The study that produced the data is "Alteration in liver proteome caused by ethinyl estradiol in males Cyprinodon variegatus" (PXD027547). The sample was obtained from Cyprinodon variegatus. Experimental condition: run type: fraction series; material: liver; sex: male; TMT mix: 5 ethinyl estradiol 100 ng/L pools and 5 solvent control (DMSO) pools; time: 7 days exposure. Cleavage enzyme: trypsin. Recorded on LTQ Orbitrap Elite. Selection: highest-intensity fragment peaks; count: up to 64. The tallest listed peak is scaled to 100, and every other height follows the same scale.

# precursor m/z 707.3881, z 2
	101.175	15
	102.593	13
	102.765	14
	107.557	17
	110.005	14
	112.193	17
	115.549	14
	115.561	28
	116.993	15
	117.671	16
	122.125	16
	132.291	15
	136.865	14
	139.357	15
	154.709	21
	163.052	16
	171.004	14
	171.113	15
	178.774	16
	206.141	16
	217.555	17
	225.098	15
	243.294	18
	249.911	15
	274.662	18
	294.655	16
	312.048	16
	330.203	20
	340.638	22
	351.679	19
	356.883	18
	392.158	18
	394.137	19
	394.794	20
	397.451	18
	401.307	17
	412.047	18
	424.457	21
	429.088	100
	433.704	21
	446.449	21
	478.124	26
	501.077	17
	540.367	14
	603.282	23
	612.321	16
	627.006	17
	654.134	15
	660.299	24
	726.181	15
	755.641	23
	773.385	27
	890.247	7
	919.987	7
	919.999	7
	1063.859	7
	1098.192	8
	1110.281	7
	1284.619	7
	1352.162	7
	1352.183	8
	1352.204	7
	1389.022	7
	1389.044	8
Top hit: (+229.16)-EDEGITLPPTL (90%)
PTMs: a TMT 6/10/11-plex tag on the N-terminus; Calculated monoisotopic mass: 1412.7602 Da; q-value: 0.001; Organism: Cyprinodon variegatus; Observed mass: 1412.762 Da
Peak assignments:
* 330.203 = y(3)
* 603.282 = b(3)
* 660.299 = b(4)
* 773.385 = b(5)